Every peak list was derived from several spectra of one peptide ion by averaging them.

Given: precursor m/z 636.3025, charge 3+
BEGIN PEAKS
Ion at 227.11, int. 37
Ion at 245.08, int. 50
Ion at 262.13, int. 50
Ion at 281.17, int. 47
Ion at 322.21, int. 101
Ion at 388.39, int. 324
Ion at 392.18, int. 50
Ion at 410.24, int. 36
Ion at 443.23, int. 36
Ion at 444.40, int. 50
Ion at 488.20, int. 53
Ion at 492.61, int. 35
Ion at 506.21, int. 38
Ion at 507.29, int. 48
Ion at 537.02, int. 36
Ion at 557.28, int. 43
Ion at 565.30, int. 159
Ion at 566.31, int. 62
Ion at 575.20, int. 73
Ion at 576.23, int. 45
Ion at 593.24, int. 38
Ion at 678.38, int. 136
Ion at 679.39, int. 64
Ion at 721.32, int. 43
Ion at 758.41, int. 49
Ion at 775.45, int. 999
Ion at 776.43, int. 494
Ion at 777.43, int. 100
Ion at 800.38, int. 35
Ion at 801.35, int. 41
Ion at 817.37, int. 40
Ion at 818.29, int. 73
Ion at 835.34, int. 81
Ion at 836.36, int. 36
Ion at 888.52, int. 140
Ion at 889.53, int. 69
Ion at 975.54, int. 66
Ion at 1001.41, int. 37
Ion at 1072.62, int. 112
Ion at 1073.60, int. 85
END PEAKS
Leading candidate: EDFNSQNPSLPLNEFR
Chance of being right: 0.99
PTMs: none; Monoisotopic mass: 1905.8857 Da; Protein: Uncharacterized protein YiiQ (yiiQ, P32160); Protein's organism: Escherichia coli; Order not shown by the fragments: E1-D2, N13-E14, F15-R16
Fragment annotation: 775.45 (y6), 776.43 (y6 M+1), 388.39 (y6++), 565.30 (y4), 888.52 (y7), 678.38 (y5), 1072.62 (y9), 322.21 (y2), 1073.60 (y9 M+1), 835.34 (b7), 575.20 (b5-H2O), 818.29 (b7-NH3), 975.54 (y8), 679.39 (y5 M+1), 566.31 (y4 M+1), 245.08 (b2), 392.18 (b3), 721.32 (b6), 817.37 (b7-H2O), 593.24 (b5), 506.21 (b4), 1001.41 (b9-H2O), 227.11 (b2-H2O), 537.02 (y9++), 836.36 (b7 M+1)

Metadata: The biological material was derived from Escherichia coli. Fragmentation was done with HCD. MS2 resolution: low (0.5 m/z tolerance).